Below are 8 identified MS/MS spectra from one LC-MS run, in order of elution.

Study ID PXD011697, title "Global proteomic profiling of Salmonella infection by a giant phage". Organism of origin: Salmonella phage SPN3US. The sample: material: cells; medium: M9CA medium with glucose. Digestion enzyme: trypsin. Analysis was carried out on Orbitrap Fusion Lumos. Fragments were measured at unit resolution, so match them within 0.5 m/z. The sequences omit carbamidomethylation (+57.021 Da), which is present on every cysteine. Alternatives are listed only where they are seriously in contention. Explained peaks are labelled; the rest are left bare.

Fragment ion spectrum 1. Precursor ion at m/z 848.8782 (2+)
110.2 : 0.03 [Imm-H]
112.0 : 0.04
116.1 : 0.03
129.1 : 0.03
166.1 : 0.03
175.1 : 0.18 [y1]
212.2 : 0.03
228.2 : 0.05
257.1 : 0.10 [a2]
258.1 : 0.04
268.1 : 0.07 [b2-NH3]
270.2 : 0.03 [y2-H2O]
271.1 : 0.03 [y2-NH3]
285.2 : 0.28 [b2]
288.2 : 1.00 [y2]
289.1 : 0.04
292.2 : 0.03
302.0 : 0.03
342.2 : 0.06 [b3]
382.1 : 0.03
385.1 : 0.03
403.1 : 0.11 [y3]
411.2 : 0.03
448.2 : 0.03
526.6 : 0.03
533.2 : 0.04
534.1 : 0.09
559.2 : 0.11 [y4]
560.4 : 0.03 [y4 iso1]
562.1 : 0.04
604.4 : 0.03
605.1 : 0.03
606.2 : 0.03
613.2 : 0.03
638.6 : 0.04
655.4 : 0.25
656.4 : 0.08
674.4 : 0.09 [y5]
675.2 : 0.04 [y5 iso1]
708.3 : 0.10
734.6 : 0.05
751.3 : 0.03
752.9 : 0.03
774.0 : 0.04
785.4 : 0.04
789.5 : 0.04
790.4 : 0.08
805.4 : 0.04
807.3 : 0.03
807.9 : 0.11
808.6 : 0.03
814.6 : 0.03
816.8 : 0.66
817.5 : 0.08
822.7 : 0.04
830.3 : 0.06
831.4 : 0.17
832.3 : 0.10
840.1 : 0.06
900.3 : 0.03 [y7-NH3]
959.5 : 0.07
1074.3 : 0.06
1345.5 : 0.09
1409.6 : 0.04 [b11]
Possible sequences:
1) FHGM(+15.99)YQQDDRDIR | confident
Matched intensity: 41%
Residues whose order the peaks leave open: F1-H2, M4-D8

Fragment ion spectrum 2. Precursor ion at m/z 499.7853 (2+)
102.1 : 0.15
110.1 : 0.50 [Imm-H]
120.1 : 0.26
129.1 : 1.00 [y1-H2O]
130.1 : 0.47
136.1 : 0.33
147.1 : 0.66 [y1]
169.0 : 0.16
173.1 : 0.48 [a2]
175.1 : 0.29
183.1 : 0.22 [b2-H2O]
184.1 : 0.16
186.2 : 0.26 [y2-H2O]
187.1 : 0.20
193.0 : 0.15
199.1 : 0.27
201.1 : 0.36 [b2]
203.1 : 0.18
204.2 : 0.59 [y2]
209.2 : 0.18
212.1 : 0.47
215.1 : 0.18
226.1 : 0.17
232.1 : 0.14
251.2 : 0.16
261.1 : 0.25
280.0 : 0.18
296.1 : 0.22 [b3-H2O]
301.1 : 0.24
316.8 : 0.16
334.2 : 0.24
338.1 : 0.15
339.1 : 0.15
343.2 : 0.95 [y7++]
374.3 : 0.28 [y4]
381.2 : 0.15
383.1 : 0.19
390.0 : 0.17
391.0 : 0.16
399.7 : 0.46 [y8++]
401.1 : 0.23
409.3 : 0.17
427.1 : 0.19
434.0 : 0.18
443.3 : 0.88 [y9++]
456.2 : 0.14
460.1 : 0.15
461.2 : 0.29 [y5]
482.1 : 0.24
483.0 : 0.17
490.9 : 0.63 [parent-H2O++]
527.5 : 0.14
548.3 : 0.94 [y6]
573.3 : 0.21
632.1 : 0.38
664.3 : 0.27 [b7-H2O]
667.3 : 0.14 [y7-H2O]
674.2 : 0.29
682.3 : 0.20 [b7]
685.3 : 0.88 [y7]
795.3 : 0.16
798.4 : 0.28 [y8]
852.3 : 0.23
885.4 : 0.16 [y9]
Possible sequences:
1) LSLHSSGLGK | confident
Matched intensity: 55%
Residues whose order the peaks leave open: none

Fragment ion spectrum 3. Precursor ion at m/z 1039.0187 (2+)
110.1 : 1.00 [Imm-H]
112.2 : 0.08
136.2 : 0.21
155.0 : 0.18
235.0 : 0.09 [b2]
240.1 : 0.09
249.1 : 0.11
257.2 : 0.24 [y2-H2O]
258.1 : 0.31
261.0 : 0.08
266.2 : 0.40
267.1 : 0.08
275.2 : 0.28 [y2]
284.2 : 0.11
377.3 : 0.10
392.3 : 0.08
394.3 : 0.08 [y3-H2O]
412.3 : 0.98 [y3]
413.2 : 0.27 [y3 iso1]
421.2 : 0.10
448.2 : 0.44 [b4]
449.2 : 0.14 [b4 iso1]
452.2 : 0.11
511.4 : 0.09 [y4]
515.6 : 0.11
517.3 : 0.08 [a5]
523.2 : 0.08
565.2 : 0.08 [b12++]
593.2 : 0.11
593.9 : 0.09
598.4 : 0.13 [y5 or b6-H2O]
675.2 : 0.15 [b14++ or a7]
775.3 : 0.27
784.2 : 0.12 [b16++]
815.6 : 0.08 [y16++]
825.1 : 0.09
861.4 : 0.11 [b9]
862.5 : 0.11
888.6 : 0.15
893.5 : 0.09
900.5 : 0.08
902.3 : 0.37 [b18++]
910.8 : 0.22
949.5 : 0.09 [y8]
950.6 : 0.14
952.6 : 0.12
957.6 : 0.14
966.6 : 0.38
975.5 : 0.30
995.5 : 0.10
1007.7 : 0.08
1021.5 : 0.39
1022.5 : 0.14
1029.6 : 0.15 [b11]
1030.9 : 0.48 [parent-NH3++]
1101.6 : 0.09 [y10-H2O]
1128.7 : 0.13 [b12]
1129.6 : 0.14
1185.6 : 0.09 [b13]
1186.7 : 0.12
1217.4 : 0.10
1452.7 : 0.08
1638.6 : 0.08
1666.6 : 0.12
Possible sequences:
1) YAGRPASASPAVGYMSVHQK | confident
Matched intensity: 50%
Residues whose order the peaks leave open: Y1-A2, G3-R4, P5-S9, P10-A11, Y14-S16, Q19-K20

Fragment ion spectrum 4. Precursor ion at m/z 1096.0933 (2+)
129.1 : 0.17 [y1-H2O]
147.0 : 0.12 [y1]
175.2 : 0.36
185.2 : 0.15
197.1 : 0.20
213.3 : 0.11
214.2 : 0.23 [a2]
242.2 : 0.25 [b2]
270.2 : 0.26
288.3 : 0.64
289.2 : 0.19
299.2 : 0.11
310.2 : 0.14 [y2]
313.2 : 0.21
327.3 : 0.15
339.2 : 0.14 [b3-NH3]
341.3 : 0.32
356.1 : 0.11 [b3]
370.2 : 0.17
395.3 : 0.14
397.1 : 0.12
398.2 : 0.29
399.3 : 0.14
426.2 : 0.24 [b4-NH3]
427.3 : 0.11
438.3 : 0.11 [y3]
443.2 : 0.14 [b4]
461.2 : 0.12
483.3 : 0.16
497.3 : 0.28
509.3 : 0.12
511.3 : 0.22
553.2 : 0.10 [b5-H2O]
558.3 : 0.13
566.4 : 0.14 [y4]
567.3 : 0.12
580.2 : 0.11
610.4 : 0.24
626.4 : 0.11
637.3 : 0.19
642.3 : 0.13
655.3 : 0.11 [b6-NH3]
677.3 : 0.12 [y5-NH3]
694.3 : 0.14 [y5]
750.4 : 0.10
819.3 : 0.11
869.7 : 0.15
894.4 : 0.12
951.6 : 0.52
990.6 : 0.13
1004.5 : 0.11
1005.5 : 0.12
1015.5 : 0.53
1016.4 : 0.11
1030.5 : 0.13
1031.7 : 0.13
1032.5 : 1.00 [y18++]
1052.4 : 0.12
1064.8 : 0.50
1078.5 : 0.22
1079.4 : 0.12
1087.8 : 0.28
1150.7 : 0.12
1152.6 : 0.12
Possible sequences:
1) QINSQTLGLDTLNVQQKYK | confident
Matched intensity: 26%
Residues whose order the peaks leave open: Q5-V14

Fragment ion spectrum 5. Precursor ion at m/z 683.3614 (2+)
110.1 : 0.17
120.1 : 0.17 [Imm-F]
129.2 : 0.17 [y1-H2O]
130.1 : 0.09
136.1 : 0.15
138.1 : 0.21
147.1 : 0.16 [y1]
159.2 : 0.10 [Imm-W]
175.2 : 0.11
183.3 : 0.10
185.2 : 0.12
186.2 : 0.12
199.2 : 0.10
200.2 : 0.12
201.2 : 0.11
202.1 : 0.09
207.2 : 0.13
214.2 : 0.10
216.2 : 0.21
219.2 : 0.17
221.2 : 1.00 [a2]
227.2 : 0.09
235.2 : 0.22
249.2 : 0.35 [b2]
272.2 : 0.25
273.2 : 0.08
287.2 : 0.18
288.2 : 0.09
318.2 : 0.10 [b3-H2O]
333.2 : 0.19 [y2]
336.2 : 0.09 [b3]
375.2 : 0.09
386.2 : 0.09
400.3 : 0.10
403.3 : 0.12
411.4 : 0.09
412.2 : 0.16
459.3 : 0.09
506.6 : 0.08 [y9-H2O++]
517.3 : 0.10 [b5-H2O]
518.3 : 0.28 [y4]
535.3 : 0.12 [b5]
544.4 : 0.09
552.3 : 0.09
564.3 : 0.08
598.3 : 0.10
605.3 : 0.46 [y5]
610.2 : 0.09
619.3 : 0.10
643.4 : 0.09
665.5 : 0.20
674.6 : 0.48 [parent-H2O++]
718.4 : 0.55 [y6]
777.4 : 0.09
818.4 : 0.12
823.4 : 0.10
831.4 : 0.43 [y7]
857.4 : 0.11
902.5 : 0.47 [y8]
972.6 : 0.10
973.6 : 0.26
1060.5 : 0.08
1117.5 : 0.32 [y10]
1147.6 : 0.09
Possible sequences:
1) TFSQAIISGQWK | confident
Matched intensity: 50%
Residues whose order the peaks leave open: T1-F2, G9-Q10

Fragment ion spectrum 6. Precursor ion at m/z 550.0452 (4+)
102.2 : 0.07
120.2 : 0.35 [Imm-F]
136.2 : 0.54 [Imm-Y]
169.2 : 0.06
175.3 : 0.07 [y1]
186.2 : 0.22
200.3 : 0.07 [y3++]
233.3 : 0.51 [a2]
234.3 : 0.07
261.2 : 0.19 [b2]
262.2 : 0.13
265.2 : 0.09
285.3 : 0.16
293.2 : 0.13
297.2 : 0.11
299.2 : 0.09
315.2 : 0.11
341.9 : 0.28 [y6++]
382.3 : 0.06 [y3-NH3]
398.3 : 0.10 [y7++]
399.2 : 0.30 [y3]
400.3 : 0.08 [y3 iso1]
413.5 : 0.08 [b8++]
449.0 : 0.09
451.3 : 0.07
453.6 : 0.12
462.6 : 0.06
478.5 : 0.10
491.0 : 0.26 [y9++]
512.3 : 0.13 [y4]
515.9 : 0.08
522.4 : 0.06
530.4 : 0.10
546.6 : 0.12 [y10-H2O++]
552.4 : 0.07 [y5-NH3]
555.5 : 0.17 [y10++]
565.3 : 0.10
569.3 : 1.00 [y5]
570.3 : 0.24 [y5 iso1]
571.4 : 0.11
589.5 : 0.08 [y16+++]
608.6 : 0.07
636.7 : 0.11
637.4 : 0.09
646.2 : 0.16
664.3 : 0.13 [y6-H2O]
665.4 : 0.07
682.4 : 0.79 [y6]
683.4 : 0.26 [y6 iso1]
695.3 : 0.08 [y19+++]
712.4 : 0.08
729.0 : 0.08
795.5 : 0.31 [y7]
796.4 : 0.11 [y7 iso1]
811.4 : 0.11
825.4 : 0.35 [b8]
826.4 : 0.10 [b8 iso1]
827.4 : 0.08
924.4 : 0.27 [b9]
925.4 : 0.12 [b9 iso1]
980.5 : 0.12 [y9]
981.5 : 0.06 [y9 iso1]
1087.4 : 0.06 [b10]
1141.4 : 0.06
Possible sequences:
1) LFLGHGAEVYEGQIIGIHSR selected as M+1 | probable
Matched intensity: 71%
Residues whose order the peaks leave open: L3-G4, H5-E8, G12-Q13, H18-S19

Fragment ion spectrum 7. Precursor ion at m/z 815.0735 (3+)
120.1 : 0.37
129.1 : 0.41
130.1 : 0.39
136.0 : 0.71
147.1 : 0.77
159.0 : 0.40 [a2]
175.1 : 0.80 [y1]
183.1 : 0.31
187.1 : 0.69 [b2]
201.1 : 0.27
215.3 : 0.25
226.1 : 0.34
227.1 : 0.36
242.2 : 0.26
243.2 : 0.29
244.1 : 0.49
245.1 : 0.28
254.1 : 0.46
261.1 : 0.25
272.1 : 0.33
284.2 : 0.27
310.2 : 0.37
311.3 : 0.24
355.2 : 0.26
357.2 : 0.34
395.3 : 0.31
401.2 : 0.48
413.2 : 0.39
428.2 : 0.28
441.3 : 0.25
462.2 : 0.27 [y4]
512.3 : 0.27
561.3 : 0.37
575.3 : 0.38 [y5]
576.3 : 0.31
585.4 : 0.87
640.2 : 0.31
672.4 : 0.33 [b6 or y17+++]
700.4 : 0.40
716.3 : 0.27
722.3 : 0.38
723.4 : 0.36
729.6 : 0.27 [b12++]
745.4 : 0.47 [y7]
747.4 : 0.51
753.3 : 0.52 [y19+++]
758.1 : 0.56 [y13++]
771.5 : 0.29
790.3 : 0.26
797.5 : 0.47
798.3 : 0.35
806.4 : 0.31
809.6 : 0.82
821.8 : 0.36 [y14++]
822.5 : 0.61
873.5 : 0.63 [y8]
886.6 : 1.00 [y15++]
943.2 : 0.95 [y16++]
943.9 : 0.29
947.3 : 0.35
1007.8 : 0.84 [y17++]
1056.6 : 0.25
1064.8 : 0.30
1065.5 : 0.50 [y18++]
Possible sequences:
1) GEQDELEKERDQLQGILASER | confident
Matched intensity: 33%
Residues whose order the peaks leave open: G1-E2, E9-Q12, G15-I16, A18-E20

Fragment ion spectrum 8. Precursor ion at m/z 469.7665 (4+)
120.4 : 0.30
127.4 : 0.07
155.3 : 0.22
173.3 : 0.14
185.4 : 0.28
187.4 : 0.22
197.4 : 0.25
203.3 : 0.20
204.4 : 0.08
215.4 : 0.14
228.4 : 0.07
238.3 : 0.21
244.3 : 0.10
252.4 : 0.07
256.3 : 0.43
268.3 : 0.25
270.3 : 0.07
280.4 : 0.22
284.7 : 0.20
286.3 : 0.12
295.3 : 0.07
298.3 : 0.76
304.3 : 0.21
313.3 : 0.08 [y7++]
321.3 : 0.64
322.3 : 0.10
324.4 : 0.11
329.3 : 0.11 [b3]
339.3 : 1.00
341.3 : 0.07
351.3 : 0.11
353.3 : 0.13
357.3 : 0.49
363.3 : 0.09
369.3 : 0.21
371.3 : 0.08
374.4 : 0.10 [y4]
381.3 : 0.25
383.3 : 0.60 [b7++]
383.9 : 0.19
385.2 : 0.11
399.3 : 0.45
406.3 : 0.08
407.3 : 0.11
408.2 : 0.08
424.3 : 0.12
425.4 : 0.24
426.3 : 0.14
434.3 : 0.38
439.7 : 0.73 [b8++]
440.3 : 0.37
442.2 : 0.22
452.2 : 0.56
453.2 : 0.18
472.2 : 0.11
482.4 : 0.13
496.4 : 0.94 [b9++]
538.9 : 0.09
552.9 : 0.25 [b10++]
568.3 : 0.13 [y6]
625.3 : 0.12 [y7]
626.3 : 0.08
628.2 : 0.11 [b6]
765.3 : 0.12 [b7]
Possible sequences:
1) RGDALDHLLIFGPPGLGK | confident
Matched intensity: 22%
Residues whose order the peaks leave open: R1-D3, A4-D6, G15-K18